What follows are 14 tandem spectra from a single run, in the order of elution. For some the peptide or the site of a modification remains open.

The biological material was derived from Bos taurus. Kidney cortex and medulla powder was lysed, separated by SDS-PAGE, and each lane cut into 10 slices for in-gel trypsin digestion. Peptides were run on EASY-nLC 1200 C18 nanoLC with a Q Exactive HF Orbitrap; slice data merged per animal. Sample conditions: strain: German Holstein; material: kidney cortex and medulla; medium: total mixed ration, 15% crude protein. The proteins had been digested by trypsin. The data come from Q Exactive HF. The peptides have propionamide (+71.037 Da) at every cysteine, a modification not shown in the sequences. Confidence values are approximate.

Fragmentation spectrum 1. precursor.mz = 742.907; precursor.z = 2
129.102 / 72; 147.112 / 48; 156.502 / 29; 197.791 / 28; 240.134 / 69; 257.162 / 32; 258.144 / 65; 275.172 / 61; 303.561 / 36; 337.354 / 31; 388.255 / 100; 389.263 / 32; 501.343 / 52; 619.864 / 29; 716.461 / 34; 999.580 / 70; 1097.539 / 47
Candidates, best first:
1. NDQKQEQLLLQK (fairly confident, 90%)
Modified residues: none | Monoisotopic mass: 1483.7995 Da | Explained intensity: 69% | Protein's organism: Bos taurus | Order taken from the database: N1-K4, Q5-L8
Peak annotations: y1 = 147.112, y2 = 275.172, y3 = 388.255, y4 = 501.343, y8 = 999.580, b9 = 1097.539, y1-H2O = 129.102, y2-H2O = 257.162, y2-NH3 = 258.144, y10-NH3 2+ = 619.864

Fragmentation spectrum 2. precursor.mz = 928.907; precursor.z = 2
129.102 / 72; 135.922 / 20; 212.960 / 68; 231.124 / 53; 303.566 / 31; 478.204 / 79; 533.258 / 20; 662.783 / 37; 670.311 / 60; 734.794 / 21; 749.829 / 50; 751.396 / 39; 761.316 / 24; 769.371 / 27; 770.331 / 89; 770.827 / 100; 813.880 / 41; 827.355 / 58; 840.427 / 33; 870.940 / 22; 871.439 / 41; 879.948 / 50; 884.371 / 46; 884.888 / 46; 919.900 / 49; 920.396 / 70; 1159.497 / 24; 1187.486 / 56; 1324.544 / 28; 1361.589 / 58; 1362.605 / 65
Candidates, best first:
1. DDKHGGYEDAVHSGALDA (confident, 99%)
Modified residues: none | Monoisotopic mass: 1855.7973 Da | Explained intensity: 62% | Protein's organism: Bos taurus | Order taken from the database: G5-D9, S13-G14, L16-D17
Peak annotations: y6 = 533.258, y7 = 670.311, y8 = 769.371, y9 = 840.427, y14 = 1361.589, y15 2+ = 749.829, y16 2+ = 813.880, b11 = 1187.486, b12 = 1324.544, b12 2+ = 662.783, b14 2+ = 734.794, b15 2+ = 770.331, b17 2+ = 884.371, b4-H2O = 478.204, b15-H2O 2+ = 761.316, a11 = 1159.497, p-H2O 2+ = 919.900, p-NH3 2+ = 920.396, b15 2+ 13C = 770.827

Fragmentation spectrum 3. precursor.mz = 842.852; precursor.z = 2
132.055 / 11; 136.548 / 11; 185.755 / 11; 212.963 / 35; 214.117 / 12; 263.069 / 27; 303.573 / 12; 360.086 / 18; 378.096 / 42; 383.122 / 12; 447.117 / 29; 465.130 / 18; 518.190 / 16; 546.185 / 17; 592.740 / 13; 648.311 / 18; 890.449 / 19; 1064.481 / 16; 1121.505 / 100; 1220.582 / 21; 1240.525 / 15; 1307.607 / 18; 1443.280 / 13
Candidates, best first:
1. M[+15.9949]DDSVGCLETAEEAK (confident, 99%)
Modified residues: oxidation on M1 | Monoisotopic mass: 1683.6968 Da | Explained intensity: 68% | Order taken from the database: M1-D2, L8-E9, T10-K15
Peak annotations: y6 = 648.311, y8 = 890.449, y9 = 1064.481, y10 = 1121.505, y11 = 1220.582, y12 = 1307.607, b2 = 263.069, b3 = 378.096, b4 = 465.130, b3-H2O = 360.086, b4-H2O = 447.117, b5-H2O = 546.185

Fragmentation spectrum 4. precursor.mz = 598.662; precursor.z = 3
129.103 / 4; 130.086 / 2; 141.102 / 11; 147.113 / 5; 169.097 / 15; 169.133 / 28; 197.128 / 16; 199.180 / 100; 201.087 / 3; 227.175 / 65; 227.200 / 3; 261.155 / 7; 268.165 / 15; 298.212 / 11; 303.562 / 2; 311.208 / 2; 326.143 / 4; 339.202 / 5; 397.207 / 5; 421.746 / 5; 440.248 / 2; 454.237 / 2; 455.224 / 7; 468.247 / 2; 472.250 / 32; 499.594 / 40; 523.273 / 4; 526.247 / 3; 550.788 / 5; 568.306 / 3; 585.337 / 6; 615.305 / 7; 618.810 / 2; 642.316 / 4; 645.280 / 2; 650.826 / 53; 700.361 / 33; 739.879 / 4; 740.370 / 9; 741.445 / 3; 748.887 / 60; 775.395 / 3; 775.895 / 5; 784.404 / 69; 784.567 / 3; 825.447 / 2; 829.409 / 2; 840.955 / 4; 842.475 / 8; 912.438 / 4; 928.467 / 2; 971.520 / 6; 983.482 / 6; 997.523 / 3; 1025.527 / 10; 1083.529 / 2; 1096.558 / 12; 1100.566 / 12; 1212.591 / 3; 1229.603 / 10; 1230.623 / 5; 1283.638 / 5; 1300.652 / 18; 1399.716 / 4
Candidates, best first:
1. LIAPVAEEETRIPNNK (confident, 99%)
Modified residues: none | Monoisotopic mass: 1792.9683 Da | Explained intensity: 91% | Protein's organism: Bos taurus | Order taken from the database: T10-R11, P13-N14
Peak annotations: y1 = 147.113, y2 = 261.155, y4 = 472.250, y5 = 585.337, y7 = 842.475, y7 2+ = 421.746, y8 = 971.520, y9 = 1100.566, y9 2+ = 550.788, y10 = 1229.603, y10 2+ = 615.305, y11 = 1300.652, y11 2+ = 650.826, y12 = 1399.716, y12 2+ = 700.361, y13 2+ = 748.887, y13 3+ = 499.594, y14 2+ = 784.404, y14 3+ = 523.273, y15 2+ = 840.955, b2 = 227.175, b3 = 298.212, y1-H2O = 129.103, y1-NH3 = 130.086, y4-H2O = 454.237, y4-NH3 = 455.224, y5-NH3 = 568.306, y10-NH3 = 1212.591, y11-NH3 2+ = 642.316, y13-H2O 2+ = 739.879, y13-NH3 2+ = 740.370, y14-H2O 2+ = 775.395, y14-NH3 2+ = 775.895, a2 = 199.180, internal AP-CO = 141.102, internal AP = 169.097, internal PV-CO = 169.133, internal PV = 197.128, internal AE = 201.087, internal APV = 268.165, internal PNN = 326.143, internal APVA = 339.202, internal PVAE = 397.207, internal PVAEE = 526.247

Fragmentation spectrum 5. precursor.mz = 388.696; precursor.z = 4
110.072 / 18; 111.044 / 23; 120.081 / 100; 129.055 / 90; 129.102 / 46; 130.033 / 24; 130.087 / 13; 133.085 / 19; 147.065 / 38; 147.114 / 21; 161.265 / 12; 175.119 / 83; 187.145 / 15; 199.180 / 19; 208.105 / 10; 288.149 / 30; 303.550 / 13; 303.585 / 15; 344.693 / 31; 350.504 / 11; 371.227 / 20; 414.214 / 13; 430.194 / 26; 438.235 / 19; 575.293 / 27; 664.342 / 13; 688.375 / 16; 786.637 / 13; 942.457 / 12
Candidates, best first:
1. DKADFCIIHYAGK (fairly confident, 90%)
Modified residues: only the fixed ones | Monoisotopic mass: 1550.7551 Da | Explained intensity: 45% | Order taken from the database: D1-D4, F5-I7, Y10-G12
Peak annotations: y1 = 147.114, y4 = 438.235, y5 = 575.293, y5 2+ = 288.149, y6 = 688.375, y6 2+ = 344.693, b4 = 430.194, y1-H2O = 129.102, y1-NH3 = 130.087, internal IHY = 414.214, imm. H = 110.072, imm. F = 120.081

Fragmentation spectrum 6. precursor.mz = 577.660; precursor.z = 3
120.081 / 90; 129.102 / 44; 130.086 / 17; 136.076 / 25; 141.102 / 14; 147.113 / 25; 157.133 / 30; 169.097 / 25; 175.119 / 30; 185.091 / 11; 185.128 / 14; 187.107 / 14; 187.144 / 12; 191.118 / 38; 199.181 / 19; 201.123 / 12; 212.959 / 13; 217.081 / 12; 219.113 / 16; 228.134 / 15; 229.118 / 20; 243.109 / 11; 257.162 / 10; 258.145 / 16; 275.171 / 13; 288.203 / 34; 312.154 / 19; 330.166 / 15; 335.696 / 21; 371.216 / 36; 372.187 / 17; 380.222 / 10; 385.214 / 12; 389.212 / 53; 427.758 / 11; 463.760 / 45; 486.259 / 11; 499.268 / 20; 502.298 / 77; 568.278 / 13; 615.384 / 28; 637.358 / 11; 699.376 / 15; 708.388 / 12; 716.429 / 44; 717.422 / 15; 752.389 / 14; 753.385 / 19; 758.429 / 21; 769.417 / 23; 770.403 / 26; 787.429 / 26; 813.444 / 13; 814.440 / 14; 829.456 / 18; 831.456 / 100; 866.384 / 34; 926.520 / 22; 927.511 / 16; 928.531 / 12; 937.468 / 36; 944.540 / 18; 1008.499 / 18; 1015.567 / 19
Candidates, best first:
1. QTGKTSIAIDTIINQK (confident, 99%)
Modified residues: none | Monoisotopic mass: 1729.9574 Da | Explained intensity: 49% | Protein's organism: Bos taurus | Order taken from the database: Q1-A8
Peak annotations: y1 = 147.113, y2 = 275.171, y3 = 389.212, y4 = 502.298, y5 = 615.384, y6 = 716.429, y7 = 831.456, y8 = 944.540, b8 = 787.429, y1-H2O = 129.102, y1-NH3 = 130.086, y2-H2O = 257.162, y2-NH3 = 258.145, y3-NH3 = 372.187, y7-H2O = 813.444, y8-NH3 = 927.511, b8-H2O = 769.417, b8-NH3 = 770.403, b8-H2O 2+ = 385.214, b10-H2O 2+ = 499.268, internal IA-CO = 157.133, internal IA = 185.128, internal SI = 201.123, internal DT = 217.081, internal IN = 228.134, internal ID = 229.118, internal NQ = 243.109, internal IDT-H2O = 312.154, internal IDT = 330.166

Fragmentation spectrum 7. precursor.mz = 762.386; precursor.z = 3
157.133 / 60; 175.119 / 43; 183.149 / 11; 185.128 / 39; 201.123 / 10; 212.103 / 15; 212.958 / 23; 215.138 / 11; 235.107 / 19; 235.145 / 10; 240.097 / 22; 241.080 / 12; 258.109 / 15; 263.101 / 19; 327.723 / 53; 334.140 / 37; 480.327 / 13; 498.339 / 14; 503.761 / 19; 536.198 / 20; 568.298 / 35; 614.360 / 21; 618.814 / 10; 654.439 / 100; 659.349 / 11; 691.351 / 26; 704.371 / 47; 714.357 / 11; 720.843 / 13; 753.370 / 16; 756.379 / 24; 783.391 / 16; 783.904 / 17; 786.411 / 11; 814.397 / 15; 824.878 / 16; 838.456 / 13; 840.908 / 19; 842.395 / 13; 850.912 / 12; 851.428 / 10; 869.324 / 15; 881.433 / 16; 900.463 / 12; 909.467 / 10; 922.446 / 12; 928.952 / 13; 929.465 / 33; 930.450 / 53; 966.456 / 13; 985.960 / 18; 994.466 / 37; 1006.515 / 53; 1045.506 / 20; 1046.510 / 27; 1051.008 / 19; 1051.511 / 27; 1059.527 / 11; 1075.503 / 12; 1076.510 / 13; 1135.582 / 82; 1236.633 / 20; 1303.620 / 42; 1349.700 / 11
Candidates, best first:
1. AILGSYDSELTPAEHSPQLTR (confident, 99%)
Modified residues: none | Monoisotopic mass: 2284.1335 Da | Explained intensity: 34% | Protein's organism: Bos taurus | Order taken from the database: A1-I2, G4-S5, S8-E9, P12-E14, H15-S16, P17-T20
Peak annotations: y1 = 175.119, y5 = 614.360, y7 = 838.456, y10 = 1135.582, y10 2+ = 568.298, y11 = 1236.633, y11 2+ = 618.814, y12 = 1349.700, y14 2+ = 783.391, y15 2+ = 840.908, y16 2+ = 922.446, y18 2+ = 994.466, y19 2+ = 1051.008, b2 = 185.128, y18-NH3 2+ = 985.960, a2 = 157.133, p-H2O 3+ = 756.379, y19 2+ 13C = 1051.511

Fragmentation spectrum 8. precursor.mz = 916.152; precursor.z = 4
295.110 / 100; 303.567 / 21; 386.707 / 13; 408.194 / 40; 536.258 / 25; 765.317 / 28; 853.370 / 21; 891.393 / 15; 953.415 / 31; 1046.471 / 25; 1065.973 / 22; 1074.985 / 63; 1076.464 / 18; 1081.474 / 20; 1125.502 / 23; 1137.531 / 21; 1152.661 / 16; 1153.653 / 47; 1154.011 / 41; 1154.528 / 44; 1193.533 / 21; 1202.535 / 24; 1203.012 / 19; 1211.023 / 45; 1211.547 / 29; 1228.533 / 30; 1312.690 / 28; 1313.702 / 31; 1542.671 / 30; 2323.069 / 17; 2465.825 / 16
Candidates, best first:
1. FM[+15.9949]IQGGDFSNQNGTGGESIYGEKFEDENFHYK (fairly confident, 90%)
Modified residues: oxidation on M2 | Monoisotopic mass: 3660.5740 Da | Explained intensity: 58% | Order taken from the database: F1-M2, G5-D7, F8-Q11, G16-I19, G21-K23, E25-K32
Peak annotations: y8 = 1081.474, y9 = 1228.533, y12 = 1542.671, y13 2+ = 853.370, y17 2+ = 1046.471, y18 2+ = 1074.985, y19 2+ = 1125.502, y20 2+ = 1154.011, y21 2+ = 1211.023, b2 = 295.110, b3 = 408.194, b4 = 536.258, b7 = 765.317, y18-H2O 2+ = 1065.973, y21-NH3 2+ = 1202.535

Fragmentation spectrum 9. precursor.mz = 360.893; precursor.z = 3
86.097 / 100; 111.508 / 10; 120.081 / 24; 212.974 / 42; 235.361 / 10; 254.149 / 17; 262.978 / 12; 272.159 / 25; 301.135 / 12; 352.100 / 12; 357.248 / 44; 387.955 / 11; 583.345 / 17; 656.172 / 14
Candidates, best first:
1. LSALLPEPLK (fairly confident, 90%)
Modified residues: none | Monoisotopic mass: 1079.6590 Da | Explained intensity: 58% | Protein's organism: Bos taurus | Order taken from the database: L1-A3, P6-E7, P8-K10
Peak annotations: y3 = 357.248, y5 = 583.345, b3 = 272.159, b3-H2O = 254.149, imm. L/I = 86.097

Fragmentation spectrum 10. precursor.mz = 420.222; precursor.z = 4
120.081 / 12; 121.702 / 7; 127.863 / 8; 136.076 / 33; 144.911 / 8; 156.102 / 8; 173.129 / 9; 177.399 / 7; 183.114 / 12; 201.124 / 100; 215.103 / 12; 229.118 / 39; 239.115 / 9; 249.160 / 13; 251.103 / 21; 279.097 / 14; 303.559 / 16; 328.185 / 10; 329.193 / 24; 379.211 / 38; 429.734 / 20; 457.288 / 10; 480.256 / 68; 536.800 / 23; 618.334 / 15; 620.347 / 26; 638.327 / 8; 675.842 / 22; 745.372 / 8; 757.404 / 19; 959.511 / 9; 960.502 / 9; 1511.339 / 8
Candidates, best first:
1. DLVDYITTHYKGPR (confident, 99%)
Modified residues: none | Monoisotopic mass: 1676.8522 Da | Explained intensity: 79% | Protein's organism: Bos taurus | Order taken from the database: D1-L2, G12-R14
Peak annotations: y3 = 329.193, y4 = 457.288, y5 = 620.347, y6 = 757.404, y6 2+ = 379.211, y7 2+ = 429.734, y8 = 959.511, y8 2+ = 480.256, y9 2+ = 536.800, y10 2+ = 618.334, y11 2+ = 675.842, b2 = 229.118, b3 = 328.185, a2 = 201.124, internal VD = 215.103, internal TH = 239.115, internal DY-CO = 251.103, internal DY = 279.097, imm. Y = 136.076

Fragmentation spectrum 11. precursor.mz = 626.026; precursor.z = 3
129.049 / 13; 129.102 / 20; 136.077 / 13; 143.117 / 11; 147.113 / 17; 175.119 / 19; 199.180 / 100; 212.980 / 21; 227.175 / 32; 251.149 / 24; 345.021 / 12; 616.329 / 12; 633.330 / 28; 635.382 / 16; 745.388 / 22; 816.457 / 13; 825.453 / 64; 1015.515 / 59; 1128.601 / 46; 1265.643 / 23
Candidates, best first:
1. IIASILHLGNVEIQAER (fairly confident, 90%)
Modified residues: none | Monoisotopic mass: 1875.0578 Da | Explained intensity: 76% | Protein's organism: Bos taurus | Order taken from the database: A3-L6, G9-V11, E12-E16
Peak annotations: y1 = 175.119, y6 = 745.388, y9 = 1015.515, y10 = 1128.601, y11 = 1265.643, y11 2+ = 633.330, y15 2+ = 825.453, b2 = 227.175, y15-H2O 2+ = 816.457, a2 = 199.180, internal LH = 251.149

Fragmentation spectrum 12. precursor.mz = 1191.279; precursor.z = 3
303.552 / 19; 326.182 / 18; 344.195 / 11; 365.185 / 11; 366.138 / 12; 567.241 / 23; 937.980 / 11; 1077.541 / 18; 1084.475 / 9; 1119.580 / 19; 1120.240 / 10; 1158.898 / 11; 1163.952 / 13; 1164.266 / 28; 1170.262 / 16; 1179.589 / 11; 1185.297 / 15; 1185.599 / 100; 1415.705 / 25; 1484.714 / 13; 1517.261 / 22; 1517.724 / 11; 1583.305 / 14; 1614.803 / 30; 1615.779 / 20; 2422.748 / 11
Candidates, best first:
1. QSKPVTTPEEIAQVATISANGDKEIGNIISDAM[+15.9949]K (tentative, 60%)
2. something else (tentative, 40%)
Peak annotations: y3 = 365.185, y5 = 567.241, y10 = 1077.541, y27 2+ = 1415.705, y31 2+ = 1614.803, b3 = 344.195, b22 2+ = 1119.580, y18-NH3 2+ = 937.980, b3-H2O = 326.182, p-NH3 3+ = 1185.599

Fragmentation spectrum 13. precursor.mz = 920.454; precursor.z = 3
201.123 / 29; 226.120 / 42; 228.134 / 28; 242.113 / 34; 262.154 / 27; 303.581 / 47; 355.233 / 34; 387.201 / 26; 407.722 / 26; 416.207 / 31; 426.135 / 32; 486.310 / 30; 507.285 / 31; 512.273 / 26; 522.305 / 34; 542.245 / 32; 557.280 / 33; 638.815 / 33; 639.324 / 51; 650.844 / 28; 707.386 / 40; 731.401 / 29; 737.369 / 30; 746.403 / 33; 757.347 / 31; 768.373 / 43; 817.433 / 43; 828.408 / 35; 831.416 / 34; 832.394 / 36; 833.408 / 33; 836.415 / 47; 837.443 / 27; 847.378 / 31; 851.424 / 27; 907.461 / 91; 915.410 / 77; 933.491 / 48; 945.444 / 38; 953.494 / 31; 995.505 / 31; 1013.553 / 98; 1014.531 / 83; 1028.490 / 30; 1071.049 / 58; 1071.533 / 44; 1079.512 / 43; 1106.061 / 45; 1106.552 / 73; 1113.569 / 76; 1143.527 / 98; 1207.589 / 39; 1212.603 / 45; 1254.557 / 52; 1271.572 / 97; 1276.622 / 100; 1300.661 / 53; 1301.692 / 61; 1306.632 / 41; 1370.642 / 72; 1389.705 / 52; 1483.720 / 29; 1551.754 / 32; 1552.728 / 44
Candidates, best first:
1. APTIEQMKDVYIVQDLM[+15.9949]ETDLYK (fairly confident, 90%)
Modified residues: oxidation on M17 | Monoisotopic mass: 2758.3445 Da | Explained intensity: 30% | Protein's organism: Bos taurus | Order taken from the database: A1-E5, Q6-V10, T19-K23
Peak annotations: y5 = 639.324, y6 = 768.373, y7 = 915.410, y8 = 1028.490, y9 = 1143.527, y10 = 1271.572, y11 = 1370.642, y12 = 1483.720, b5 = 512.273, b10 = 1113.569, b10 2+ = 557.280, b11 = 1276.622, b11 2+ = 638.815, b12 = 1389.705, y10-NH3 = 1254.557

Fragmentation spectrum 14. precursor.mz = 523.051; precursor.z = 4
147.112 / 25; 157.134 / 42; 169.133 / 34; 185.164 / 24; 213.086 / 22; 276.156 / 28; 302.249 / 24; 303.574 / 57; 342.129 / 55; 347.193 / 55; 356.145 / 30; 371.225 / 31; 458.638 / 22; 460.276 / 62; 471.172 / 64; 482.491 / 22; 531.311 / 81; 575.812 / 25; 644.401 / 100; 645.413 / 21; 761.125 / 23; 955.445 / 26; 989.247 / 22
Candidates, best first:
1. DPEEPVLLKEPVVLALAEK (confident, 99%)
Modified residues: none | Monoisotopic mass: 2088.1718 Da | Explained intensity: 61% | Protein's organism: Bos taurus | Order taken from the database: D1-P2, P5-E10, P11-V13
Peak annotations: y1 = 147.112, y2 = 276.156, y3 = 347.193, y4 = 460.276, y5 = 531.311, y6 = 644.401, b2 = 213.086, b3 = 342.129, b4 = 471.172, b10 2+ = 575.812, internal PEE = 356.145